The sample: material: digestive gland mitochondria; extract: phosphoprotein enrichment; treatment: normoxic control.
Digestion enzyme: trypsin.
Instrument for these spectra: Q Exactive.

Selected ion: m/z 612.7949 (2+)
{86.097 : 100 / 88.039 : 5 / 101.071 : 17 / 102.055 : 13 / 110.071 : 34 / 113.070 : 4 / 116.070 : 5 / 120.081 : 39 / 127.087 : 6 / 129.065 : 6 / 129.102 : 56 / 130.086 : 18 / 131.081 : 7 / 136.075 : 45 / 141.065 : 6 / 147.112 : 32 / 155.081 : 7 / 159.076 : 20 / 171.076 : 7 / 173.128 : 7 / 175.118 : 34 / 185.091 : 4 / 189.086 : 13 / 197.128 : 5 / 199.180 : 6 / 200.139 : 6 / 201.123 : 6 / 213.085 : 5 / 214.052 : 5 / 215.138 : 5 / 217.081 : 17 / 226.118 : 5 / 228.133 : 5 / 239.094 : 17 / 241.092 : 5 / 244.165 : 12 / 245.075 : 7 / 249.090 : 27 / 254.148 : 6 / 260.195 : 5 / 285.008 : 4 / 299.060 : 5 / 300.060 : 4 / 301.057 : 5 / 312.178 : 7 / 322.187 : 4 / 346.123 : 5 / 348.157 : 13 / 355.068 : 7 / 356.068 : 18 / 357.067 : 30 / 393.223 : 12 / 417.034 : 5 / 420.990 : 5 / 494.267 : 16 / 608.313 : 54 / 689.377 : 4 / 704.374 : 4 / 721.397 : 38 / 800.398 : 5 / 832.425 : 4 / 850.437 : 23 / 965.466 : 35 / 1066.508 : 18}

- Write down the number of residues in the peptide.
  11 residues in total.

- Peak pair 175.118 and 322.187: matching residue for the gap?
  They sit 147.069 apart, and that matches phenylalanine (F) (residue mass 147.068).

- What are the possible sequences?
  ASTDEINTAFR
Confidence: very strong
Other possibilities: -

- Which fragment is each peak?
  - immonium L/I, 86.097
- immonium D, 88.039
- immonium E, 102.055
- immonium F, 120.081
- a2, 131.081
- b2-H2O, 141.065
- b2, 159.076
- int(ST-H2O), 171.076
- y1, 175.118
- int(ST), 189.086
- int(IN-CO), 200.139
- int(TD), 217.081
- int(IN), 228.133
- int(DE), 245.075
- y2, 322.187
- int(TDE), 346.123
- y3, 393.223
- y4, 494.267
- y5, 608.313
- y6-NH3, 704.374
- y6, 721.397
- y7-H2O, 832.425
- y7, 850.437
- y8, 965.466
- y9, 1066.508

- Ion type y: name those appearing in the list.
  y1, y2, y3, y4, y5, y6, y7, y8 and y9.

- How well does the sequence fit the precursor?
  Since the calculated m/z is 612.7964, the error works out to -2.4 ppm.

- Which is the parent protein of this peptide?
  DNAJC11 (MEDL_44053, A0A8S3TCL9), residues 25 to 35 (other genes whose proteins hold it: 1).